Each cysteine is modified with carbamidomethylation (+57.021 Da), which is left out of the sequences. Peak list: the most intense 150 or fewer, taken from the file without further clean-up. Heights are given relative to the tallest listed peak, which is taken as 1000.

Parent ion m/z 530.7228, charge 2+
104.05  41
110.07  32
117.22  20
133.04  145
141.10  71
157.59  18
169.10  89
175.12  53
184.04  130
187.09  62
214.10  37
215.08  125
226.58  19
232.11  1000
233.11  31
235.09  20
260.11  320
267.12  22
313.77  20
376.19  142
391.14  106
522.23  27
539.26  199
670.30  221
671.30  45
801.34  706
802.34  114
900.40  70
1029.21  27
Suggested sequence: CVMMYGGSR (secure)
PTMs: only the fixed ones | Formula: C42H69N13O13S3 | Explained intensity: 82% | Precursor neutral mass: 1059.431 Da | Residues whose order the peaks leave open: G6-S8
Annotated peaks: 104.05 imm(M), 133.04 a1, 175.12 y1, 232.11 a2, 233.11 a2 M+1, 260.11 b2, 376.19 y4, 391.14 b3, 522.23 y5-NH3, 539.26 y5, 670.30 y6, 671.30 y6 M+1, 801.34 y7, 802.34 y7 M+1, 900.40 y8

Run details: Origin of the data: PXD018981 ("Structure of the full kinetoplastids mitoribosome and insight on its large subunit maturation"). The study's record names Leishmania tarentolae and Trypanosoma cruzi cruzi. Digestion enzyme: trypsin. MS instrument: Q Exactive.